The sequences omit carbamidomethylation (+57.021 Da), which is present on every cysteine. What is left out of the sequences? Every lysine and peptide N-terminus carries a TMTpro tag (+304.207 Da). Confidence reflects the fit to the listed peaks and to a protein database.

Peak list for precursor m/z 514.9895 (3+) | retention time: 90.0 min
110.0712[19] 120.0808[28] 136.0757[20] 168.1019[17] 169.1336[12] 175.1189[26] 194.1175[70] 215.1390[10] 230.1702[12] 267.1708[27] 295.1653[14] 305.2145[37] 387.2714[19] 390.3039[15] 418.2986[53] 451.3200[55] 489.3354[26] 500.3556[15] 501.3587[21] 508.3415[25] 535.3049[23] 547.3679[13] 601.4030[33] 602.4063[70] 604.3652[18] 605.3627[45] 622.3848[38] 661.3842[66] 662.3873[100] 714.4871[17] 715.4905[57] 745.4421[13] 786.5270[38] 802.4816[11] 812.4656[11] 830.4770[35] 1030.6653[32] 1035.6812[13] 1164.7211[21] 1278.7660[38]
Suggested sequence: IADGPALTLLVR
Confidence: 99%
Close rivals: none in contention
Theoretical neutral mass: 1541.9466 Da
Share of listed intensity explained: 27%
Cleavages seen: 9 of 11
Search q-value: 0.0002
From protein: Ubiquitin-protein ligase E3C (Ube3c, D3ZHB7)
Stretches of unproven order: P5-A6, L10-V11
Labelled peaks: 175.1189 -> y1, 305.2145 -> cleaved tag, 387.2714 -> y3, 390.3039 -> a1, 418.2986 -> b1, 489.3354 -> b2, 500.3556 -> y4, 601.4030 -> y5, 604.3652 -> b3, 661.3842 -> b4, 714.4871 -> y6

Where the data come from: The analysed material came from Rattus norvegicus. Sample conditions: material: hippocampus; time: young adult (8 weeks old at start); tmt mix: ethanol gavage and water gavage rats; fraction: 12. Peptides were produced with trypsin as the protease. Spectrometer: Q Exactive HF.